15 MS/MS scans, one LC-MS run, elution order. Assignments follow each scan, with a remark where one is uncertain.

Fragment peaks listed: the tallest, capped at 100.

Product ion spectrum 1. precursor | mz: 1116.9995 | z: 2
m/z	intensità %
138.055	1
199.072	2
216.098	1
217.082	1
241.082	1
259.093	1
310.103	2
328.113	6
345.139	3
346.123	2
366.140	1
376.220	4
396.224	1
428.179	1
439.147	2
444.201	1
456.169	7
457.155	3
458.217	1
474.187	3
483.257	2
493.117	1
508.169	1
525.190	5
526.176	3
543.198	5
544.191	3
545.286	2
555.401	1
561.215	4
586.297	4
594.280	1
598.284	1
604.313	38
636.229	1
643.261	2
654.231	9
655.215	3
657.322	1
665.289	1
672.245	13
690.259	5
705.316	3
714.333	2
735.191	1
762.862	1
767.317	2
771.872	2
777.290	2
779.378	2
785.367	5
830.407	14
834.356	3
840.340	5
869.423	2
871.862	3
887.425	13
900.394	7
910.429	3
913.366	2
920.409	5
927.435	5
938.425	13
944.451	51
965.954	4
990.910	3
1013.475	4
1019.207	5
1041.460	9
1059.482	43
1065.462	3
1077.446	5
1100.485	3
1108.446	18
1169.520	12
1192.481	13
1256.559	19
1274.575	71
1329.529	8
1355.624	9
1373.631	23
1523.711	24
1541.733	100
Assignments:
199.072 b2-17
216.098 b2
217.082 internal-SE
241.082 internal-EE-18
259.093 internal-EE
328.113 b3-17
345.139 b3
346.123 internal-SEE
376.220 y3
456.169 b4-18
457.155 b4-17
474.187 b4
483.257 internal-PAVSQ
543.198 b5-18
544.191 b5-17
561.215 b5
586.297 y5-18
594.280 y11(2+)
598.284 internal-PAVSQN[Deamidated]
604.313 y5
672.245 b6-18
690.259 b6
714.333 y14-17(2+)
762.862 y15-17(2+)
830.407 y7
840.340 b8-18
869.423 y8-18
887.425 y8
927.435 y9-17
944.451 y9
1041.460 y10-18
1059.482 y10
1169.520 y11-18
1256.559 y12-18
1274.575 y12
1355.624 y13-18
1373.631 y13
1523.711 y15-18
1541.733 y15
Call: QSEESEPAVSQN[Deamidated]GGPEPMTQK selected as M+2
Probability correct: 0.90

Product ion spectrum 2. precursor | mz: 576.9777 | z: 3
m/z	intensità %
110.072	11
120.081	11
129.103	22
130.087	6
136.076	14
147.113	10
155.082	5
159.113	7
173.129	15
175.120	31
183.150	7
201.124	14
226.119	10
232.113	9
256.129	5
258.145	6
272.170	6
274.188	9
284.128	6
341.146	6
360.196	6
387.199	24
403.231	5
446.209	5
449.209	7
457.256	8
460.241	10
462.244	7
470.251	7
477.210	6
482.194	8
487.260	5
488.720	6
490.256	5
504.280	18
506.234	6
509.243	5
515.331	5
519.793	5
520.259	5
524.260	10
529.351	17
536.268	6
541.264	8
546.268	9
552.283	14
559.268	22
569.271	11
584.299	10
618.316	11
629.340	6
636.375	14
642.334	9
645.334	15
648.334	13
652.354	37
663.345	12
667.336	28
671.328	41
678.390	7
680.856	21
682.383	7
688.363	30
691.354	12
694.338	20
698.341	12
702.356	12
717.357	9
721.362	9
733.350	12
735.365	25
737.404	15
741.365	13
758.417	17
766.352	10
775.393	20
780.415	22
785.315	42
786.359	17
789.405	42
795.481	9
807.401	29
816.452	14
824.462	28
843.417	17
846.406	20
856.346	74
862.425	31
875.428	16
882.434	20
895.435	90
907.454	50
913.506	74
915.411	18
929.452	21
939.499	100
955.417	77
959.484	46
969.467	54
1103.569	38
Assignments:
110.072 imm H
175.120 y1
256.129 b3
274.188 y2
552.283 y11(2+)
645.334 y13(2+)
652.354 y6
680.856 y14(2+)
737.404 y15(2+)
789.405 y7
1103.569 y11
Call: SAPLASVGSGLHGSPHVR
Probability correct: 0.90

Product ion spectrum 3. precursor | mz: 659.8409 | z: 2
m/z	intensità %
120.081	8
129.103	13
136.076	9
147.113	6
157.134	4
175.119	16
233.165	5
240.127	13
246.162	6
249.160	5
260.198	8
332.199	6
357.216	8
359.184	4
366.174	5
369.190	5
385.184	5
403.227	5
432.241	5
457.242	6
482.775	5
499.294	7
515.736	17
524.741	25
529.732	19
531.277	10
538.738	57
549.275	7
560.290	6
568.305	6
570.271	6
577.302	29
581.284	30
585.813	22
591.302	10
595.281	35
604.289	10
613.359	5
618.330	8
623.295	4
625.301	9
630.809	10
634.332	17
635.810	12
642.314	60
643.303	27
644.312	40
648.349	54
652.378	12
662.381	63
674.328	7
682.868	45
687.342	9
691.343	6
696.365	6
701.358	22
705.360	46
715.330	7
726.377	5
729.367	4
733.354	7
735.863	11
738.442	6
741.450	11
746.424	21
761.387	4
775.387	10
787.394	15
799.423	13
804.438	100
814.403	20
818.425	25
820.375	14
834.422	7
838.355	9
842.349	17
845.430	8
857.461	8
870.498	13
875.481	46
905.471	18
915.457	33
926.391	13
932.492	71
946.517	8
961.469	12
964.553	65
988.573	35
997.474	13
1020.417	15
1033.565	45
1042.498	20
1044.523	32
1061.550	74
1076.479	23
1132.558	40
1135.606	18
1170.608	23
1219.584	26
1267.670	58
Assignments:
175.119 y1
359.184 y2-18
531.277 y9(2+)
560.290 y4-17
577.302 y4
648.349 y5
787.394 y7-17
804.438 y7
915.457 y8-17
932.492 y8
1044.523 y9-17
1061.550 y9
1132.558 y10
1219.584 y11
Call: VSAEQGVASLW[Oxidation]R
Probability correct: 0.75

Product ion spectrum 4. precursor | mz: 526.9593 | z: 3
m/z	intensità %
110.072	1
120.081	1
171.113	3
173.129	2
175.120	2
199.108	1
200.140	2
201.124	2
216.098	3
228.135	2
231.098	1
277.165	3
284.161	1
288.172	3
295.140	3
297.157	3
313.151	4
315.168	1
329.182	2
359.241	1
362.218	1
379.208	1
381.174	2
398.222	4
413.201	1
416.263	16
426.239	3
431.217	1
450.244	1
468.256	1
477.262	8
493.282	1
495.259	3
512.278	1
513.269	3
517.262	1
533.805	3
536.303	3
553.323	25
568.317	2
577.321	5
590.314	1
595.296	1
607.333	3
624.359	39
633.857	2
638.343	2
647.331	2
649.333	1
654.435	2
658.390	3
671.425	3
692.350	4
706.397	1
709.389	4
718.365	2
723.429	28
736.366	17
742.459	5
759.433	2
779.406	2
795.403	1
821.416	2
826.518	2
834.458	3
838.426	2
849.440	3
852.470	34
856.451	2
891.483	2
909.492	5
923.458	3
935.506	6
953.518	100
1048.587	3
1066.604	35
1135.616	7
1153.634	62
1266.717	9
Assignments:
110.072 imm H
171.113 a2
173.129 internal-LS-28
175.120 y1
199.108 b2
200.140 internal-NL-28
201.124 internal-LS
216.098 internal-TN
228.135 internal-NL
231.098 internal-TE
277.165 y5(2+)
295.140 b3-18
297.157 internal-NLS-18
313.151 b3
315.168 internal-NLS
329.182 internal-TNL
359.241 y3
362.218 y7(2+)
379.208 internal-AHGL
416.263 y4
426.239 b4
431.217 internal-SITE
468.256 y9-18(2+)
477.262 y9(2+)
495.259 b5-18
513.269 b5
533.805 y10(2+)
553.323 y5
568.317 y11-18(2+)
577.321 y11(2+)
607.333 y6-17
624.359 y6
706.397 y7-17
709.389 b7-18
723.429 y7
834.458 y8-18
838.426 b8-18
852.470 y8
856.451 b8
935.506 y9-18
953.518 y9
1048.587 y10-18
1066.604 y10
1135.616 y11-18
1153.634 y11
1266.717 y12
Call: PTNLSITEVAHGLAR
Probability correct: 0.99

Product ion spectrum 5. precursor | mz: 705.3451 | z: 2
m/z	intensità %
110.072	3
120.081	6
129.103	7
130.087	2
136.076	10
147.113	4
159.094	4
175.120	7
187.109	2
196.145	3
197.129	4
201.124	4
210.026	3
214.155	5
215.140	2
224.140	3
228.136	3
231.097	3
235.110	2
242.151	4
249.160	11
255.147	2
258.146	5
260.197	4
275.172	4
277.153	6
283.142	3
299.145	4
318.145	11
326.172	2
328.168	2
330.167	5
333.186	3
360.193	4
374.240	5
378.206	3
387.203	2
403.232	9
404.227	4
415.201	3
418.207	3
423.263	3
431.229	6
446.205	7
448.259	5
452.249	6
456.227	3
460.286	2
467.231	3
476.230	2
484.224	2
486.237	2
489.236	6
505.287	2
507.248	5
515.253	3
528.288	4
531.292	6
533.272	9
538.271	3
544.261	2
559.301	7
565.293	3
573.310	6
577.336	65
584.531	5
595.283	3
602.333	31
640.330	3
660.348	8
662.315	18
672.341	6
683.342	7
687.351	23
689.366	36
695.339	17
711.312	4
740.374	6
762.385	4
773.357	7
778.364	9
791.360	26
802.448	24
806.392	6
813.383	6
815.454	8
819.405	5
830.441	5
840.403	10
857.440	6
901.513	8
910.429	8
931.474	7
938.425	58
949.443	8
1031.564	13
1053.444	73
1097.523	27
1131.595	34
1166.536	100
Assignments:
120.081 imm F
175.120 y1
214.155 a2
224.140 b2-18
242.151 b2
333.186 y3
387.203 y4-17
404.227 y4
452.249 b4-18
515.253 y5-18
533.272 y5
662.315 y6
695.339 precursor-18(2+)
791.360 y7
938.425 y8
1053.444 y9
1166.536 y10
Call: QLLDFEEEAGTR selected as M+2
Probability correct: 0.99

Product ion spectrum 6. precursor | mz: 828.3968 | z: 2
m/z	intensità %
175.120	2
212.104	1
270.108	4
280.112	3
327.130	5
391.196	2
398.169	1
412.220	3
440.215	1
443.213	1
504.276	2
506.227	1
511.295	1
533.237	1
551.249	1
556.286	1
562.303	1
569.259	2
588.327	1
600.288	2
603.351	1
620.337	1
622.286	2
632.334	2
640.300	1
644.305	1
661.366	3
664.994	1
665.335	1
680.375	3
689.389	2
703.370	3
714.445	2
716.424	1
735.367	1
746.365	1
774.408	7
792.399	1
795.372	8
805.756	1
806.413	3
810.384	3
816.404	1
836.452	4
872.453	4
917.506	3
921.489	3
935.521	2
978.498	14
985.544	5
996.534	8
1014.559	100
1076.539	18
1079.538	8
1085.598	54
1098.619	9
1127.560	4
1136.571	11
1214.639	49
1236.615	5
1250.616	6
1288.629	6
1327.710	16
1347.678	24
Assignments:
175.120 y1
280.112 a2
632.334 y6
665.335 y14-18(2+)
703.370 y7
774.408 y8
921.489 y9
978.498 y10
1079.538 y11
1136.571 y12
1250.616 y13
1347.678 y14
Call: C[Carbamidomethyl]FPNGTGFAAASIEGR selected as M+1
Probability correct: 0.90

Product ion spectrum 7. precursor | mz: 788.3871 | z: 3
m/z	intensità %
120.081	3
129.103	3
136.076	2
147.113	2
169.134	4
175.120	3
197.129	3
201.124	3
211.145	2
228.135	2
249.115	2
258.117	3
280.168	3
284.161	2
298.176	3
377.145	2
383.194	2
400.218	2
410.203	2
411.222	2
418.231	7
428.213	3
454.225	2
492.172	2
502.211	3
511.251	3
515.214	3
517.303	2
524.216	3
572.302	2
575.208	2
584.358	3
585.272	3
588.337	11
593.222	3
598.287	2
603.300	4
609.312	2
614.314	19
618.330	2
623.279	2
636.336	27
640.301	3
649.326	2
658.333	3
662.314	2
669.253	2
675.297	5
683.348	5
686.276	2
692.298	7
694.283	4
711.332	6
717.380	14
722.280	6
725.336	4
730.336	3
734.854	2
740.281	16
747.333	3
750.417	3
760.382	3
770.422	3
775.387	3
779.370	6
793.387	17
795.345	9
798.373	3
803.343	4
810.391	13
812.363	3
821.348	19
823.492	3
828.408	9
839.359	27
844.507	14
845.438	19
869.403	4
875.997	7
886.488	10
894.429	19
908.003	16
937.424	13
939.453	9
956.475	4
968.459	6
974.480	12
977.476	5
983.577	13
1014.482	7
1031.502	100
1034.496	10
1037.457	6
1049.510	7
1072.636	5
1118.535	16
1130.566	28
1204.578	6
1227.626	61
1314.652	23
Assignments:
120.081 imm F
129.103 y1-18
147.113 y1
169.134 internal-VP-28
197.129 internal-VP
201.124 y2-17
211.145 internal-PL
280.168 internal-PLS-18
284.161 internal-SPV
298.176 internal-PLS
377.145 internal-TGW[Dioxidation]
383.194 internal-PVGE
400.218 y4-18
418.231 y4
428.213 internal-QEAV
492.172 internal-GW[Dioxidation]TD
511.251 internal-PVGEQ
517.303 y5
524.216 b4
588.337 y6
614.314 y12(2+)
717.380 y7
722.280 b6-18
821.348 b7-18
828.408 y8-17
839.359 b7
845.438 y8
956.475 y9-18
974.480 y9
1014.482 y10-17
1031.502 y10
1130.566 y11
1227.626 y12
1314.652 y13
Call: FTGW[Dioxidation]TDVPLSPVGEQEAVEAAK
Probability correct: 0.85

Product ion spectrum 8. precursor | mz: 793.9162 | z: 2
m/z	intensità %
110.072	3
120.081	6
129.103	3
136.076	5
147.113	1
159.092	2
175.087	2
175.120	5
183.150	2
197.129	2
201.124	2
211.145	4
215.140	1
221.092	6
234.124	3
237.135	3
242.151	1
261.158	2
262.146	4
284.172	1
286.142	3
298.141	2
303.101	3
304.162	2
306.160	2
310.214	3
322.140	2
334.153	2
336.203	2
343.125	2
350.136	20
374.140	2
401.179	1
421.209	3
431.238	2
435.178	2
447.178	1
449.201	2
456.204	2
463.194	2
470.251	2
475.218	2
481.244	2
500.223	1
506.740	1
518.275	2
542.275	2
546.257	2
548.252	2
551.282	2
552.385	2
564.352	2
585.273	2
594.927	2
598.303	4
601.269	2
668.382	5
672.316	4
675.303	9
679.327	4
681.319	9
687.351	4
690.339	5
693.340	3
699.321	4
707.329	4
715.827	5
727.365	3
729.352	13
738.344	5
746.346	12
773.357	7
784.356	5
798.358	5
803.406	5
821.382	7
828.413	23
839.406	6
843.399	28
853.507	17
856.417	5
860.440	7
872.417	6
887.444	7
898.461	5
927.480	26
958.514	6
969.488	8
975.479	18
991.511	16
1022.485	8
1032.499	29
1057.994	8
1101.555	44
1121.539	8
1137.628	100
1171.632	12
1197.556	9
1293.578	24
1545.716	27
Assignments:
110.072 imm H
129.103 y1-18
136.076 imm Y
147.113 y1
159.092 imm W
221.092 b2
284.172 y2
286.142 internal-GEV
310.214 internal-VPL
322.140 a3
350.136 b3
421.209 a4
449.201 b4
470.251 y3
546.257 b5
598.303 y4
668.382 internal-PLVVMQ
729.352 y5
828.413 y6
927.480 y7
1137.628 y9
Call: YGEVPLVVMQWHK selected as M+1
Probability correct: 0.99

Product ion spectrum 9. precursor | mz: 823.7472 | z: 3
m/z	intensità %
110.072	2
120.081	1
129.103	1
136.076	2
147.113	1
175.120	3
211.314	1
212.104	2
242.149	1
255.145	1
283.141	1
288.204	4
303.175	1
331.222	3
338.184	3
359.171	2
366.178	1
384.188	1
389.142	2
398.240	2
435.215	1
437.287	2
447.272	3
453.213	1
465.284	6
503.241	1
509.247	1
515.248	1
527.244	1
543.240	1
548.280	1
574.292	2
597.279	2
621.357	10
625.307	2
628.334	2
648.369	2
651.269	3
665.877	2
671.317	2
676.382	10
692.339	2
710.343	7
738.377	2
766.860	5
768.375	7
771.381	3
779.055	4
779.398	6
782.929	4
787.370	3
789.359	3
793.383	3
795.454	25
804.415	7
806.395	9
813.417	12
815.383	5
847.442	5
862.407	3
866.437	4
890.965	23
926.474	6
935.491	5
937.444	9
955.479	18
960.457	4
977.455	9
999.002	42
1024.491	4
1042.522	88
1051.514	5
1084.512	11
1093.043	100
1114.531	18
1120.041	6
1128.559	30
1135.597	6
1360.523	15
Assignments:
120.081 imm F
175.120 y1
212.104 b3
255.145 a4
283.141 b4
331.222 y2
366.178 b5-18
384.188 b5
453.213 b6-18
665.877 y13(2+)
782.929 y15(2+)
847.442 y16(2+)
890.965 y17(2+)
955.479 y18(2+)
999.002 y19(2+)
1042.522 y20(2+)
1093.043 y21(2+)
1120.041 y22-17(2+)
1128.559 y22(2+)
Call: GGPATSSESESFLASGGVSSLLDRR selected as M+2
Probability correct: 0.90

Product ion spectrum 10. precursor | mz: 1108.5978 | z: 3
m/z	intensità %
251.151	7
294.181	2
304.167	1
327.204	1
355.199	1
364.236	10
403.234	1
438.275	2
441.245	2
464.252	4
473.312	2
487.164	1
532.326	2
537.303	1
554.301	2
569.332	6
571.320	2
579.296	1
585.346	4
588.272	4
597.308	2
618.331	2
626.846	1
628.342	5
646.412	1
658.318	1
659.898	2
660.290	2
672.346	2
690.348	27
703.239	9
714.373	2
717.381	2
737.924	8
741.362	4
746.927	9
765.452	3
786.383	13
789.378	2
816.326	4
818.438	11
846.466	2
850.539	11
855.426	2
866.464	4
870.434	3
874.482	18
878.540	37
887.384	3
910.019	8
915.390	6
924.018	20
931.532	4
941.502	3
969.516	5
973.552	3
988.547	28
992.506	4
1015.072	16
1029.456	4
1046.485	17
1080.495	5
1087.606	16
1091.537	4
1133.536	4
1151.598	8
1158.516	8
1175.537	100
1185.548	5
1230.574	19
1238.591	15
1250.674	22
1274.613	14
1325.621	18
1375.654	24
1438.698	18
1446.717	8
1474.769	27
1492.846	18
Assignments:
294.181 internal-PPV
327.204 internal-LVN
355.199 internal-PTGV
473.312 y4
487.164 internal-PC[Carbamidomethyl]ND
569.332 b4
588.272 y10(2+)
659.898 b11(2+)
703.239 internal-PC[Carbamidomethyl]NDTD
737.924 b13-18(2+)
746.927 b13(2+)
765.452 b6
850.539 a7
874.482 b16(2+)
878.540 b7
924.018 b17(2+)
973.552 b18(2+)
1015.072 b19-18(2+)
1158.516 y10-17
1175.537 y10
1250.674 b23-17(2+)
1274.613 y11
1375.654 y12
1492.846 b13
Call: RHFKPVLPPVFSSPTGVVTVPC[Carbamidomethyl]NDTDLVNK selected as M+3
Probability correct: 0.90

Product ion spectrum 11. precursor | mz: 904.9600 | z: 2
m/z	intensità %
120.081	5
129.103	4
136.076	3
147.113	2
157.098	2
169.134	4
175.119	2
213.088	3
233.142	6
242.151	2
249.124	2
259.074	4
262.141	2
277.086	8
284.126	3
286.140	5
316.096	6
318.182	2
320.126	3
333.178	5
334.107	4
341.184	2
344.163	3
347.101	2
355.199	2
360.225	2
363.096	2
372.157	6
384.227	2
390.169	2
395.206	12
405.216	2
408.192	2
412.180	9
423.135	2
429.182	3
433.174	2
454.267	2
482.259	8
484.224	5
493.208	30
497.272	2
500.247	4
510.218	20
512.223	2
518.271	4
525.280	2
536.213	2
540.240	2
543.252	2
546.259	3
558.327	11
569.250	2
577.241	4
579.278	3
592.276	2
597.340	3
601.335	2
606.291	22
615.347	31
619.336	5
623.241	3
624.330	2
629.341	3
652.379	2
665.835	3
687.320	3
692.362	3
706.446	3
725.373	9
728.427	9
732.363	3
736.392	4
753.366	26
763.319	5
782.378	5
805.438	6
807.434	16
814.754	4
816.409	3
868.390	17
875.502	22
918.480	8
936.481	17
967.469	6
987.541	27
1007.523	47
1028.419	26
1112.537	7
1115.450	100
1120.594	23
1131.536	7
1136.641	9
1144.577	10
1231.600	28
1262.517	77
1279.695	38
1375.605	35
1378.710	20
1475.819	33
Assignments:
120.081 imm F
129.103 y1-18
147.113 y1
316.096 b3-18
334.107 b3
360.225 y4
512.223 b5-18
558.327 y6
597.340 y7-18
615.347 y7
728.427 y8
875.502 y9
1279.695 y13
1475.819 y15
Call: EGM[Oxidation]PVGSFLFLGPTGVGK
Probability correct: 0.80

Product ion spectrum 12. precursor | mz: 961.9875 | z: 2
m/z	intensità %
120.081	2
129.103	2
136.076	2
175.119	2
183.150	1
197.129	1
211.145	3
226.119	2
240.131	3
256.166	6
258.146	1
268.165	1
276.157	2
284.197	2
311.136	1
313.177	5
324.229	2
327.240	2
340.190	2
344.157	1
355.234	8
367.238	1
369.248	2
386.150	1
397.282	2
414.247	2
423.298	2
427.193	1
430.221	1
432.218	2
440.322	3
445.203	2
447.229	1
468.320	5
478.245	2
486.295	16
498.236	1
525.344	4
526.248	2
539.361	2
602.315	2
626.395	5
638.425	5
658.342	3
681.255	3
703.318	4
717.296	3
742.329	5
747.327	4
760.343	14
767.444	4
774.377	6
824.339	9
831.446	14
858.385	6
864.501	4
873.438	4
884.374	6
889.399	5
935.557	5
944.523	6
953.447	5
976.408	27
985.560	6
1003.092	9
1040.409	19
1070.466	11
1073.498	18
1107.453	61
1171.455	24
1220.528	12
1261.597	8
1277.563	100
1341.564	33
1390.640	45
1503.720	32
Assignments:
175.119 y1
256.166 b3
327.240 a4
355.234 b4
414.247 y4-64
440.322 a5
468.320 b5
478.245 y4
638.425 b7
703.318 y6-64
760.343 y7-64
824.339 y7
1040.409 y9
1107.453 y10-64
1171.455 y10
1277.563 y12-64
1341.564 y12
1390.640 y13-64
Call: AALVLLGIMSEGC[Carbamidomethyl]EGVM[Oxidation]R selected as M+1
Probability correct: 0.99

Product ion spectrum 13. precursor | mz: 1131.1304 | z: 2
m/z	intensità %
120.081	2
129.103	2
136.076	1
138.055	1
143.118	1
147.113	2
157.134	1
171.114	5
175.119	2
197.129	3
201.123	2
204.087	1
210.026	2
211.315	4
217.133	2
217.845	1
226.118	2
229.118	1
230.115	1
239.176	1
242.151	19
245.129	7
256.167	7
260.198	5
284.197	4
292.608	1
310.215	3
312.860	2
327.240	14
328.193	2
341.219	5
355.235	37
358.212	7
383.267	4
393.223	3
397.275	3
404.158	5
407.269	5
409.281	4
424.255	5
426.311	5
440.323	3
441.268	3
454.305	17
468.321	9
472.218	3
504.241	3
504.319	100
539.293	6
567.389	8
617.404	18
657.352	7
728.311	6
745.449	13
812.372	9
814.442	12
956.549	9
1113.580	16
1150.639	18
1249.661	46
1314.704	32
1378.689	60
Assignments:
120.081 imm F
129.103 y1-18
143.118 a2
147.113 y1
171.114 b2
201.123 internal-SI
217.133 internal-PF-28
229.118 internal-LD
230.115 internal-TQ
242.151 b3
245.129 internal-PF
256.167 internal-AAL
260.198 y2
284.197 internal-ALV
327.240 a4
355.235 b4
358.212 internal-LPF
404.158 internal-QM[Oxidation]Q
407.269 y3
426.311 a5
454.305 b5
504.319 y4
567.389 b6
617.404 y5
1249.661 y10
1314.704 y11-64
1378.689 y11
Call: VAALVLDSIETQM[Oxidation]QQLPFLK selected as M+1
Probability correct: 0.90

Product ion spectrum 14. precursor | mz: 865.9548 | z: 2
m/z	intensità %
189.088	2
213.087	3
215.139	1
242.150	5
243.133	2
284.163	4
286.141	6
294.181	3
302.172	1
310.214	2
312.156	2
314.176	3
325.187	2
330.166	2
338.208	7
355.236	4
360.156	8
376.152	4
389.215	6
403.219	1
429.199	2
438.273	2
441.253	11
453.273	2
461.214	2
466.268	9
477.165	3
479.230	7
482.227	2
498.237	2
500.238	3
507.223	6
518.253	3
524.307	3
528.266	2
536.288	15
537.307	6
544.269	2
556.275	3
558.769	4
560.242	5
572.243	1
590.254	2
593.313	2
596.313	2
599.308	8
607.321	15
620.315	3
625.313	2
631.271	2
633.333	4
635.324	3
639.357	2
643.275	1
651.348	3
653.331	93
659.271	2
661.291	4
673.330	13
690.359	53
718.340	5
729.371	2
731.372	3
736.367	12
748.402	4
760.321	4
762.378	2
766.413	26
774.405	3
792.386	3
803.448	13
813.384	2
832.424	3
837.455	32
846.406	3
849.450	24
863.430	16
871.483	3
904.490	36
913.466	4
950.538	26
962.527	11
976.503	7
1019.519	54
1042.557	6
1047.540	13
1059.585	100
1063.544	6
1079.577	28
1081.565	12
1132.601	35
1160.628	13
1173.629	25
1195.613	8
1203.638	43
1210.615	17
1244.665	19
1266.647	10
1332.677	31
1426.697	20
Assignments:
286.141 b3
312.156 internal-LDT-18
330.166 internal-LDT
429.199 internal-EALD
528.266 b5
593.313 y4
599.308 b6
673.330 y5-17
690.359 y5
803.448 y6
904.490 y7
1019.519 y8
1132.601 y9
1203.638 y10
1332.677 y11
Call: DAVLEALDTIPSLW[Dioxidation]R
Probability correct: 0.85

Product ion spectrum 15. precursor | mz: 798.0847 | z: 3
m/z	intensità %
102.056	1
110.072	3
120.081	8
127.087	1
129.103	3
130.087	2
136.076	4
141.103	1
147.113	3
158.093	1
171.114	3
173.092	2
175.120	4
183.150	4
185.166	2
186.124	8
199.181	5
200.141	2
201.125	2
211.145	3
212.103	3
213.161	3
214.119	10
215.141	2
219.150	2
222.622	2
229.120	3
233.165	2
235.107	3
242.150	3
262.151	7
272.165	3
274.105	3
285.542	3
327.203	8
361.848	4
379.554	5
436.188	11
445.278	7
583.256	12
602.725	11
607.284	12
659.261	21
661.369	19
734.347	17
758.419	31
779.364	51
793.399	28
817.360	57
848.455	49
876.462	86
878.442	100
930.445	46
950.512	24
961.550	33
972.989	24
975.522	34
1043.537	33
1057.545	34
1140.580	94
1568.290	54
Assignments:
102.056 imm E
120.081 imm F
129.103 y1-18
130.087 y1-17
147.113 y1
186.124 a2
214.119 b2
242.150 internal-VAA
327.203 b3
436.188 y3
583.256 y4
817.360 y6
930.445 y7
1043.537 y8
1140.580 y9
Call: NVIINDQVAAVNPLLSFFC[Carbamidomethyl]EK selected as M+1
Probability correct: 0.65
Close rivals: NVIIN[Deamidated]DQVAAVNPLLSFFC[Carbamidomethyl]EK (prob. 0.15); NVIINDQVAAVN[Deamidated]PLLSFFC[Carbamidomethyl]EK (prob. 0.10)

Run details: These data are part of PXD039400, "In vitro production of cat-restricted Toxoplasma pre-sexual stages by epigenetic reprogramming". Organisms in this study: Homo sapiens and Toxoplasma gondii RH. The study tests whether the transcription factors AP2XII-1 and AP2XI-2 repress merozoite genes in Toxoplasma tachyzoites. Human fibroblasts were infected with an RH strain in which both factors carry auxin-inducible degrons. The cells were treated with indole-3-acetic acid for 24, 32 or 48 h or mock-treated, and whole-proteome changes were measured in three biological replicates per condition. Sample conditions: strain: RH AP2XII-1 mAID / AP2XI-2 mAID; material: infected human foreskin fibroblast cells; genotype: AP2XII-1 and AP2XI-2 conditional double knockdown (auxin-inducible degron); treatment: indole-3-acetic acid (AP2 depletion); time: 48 h; medium: DMEM with 10% fetal bovine serum. Digested with trypsin. Which instrument? Q Exactive HF.